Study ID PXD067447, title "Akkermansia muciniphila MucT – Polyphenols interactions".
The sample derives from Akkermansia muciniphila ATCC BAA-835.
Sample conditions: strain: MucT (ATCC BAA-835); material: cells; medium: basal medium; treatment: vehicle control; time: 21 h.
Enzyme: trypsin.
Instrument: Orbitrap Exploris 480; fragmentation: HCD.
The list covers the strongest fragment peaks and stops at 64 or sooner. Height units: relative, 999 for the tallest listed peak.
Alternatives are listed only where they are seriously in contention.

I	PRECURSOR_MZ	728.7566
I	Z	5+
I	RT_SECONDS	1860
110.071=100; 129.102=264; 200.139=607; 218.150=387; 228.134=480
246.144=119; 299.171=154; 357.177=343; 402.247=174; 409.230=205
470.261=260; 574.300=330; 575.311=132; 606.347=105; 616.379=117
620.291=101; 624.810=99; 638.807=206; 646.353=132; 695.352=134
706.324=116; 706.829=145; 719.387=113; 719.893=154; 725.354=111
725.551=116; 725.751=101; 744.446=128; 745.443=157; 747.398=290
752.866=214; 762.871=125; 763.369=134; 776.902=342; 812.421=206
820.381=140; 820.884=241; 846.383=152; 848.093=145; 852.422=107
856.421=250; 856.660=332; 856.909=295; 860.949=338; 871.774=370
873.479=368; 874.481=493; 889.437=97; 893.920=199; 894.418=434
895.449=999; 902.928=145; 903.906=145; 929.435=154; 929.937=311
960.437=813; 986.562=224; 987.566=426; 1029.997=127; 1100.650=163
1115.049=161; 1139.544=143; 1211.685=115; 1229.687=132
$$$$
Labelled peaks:
immonium H 110.071
y1-H2O+ 129.102
y2-H2O+ 200.139
y2+ 218.150
y17+++ 574.300
y5+ 575.311
b11++ 638.807
y6+ 646.353
b12++ 695.352
y14++ 719.387
y14++ M+1 719.893
precursor-NH3^5 725.354
precursor-NH3^5 M+1 725.551
precursor-NH3^5 M+2 725.751
y7+ 747.398
b13++ 752.866
y15++ 776.902
y16++ 812.421
b8+ 856.421
y17++ 860.949
b15-H2O++ 893.920
b15-NH3++ 894.418
b15++ 902.928
b16++ 960.437
b10+ 1139.544
Call: LDESRAPSPWHIDWNDPADASKGFTVTANKDAK, 90%
Mods: none | Theoretical neutral mass: 3638.7390 Da | Mass error: +2.1 ppm | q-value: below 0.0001 | Precursor neutral mass: 3638.747 Da
Likely also present: LNELIEQTIRVQ [z=2] - b2+ 228.134, y2+ 246.144, b3+ 357.177, y3+ 402.247, b4+ 470.261, y5+ 616.379, y7+ 873.479, y8+ 986.562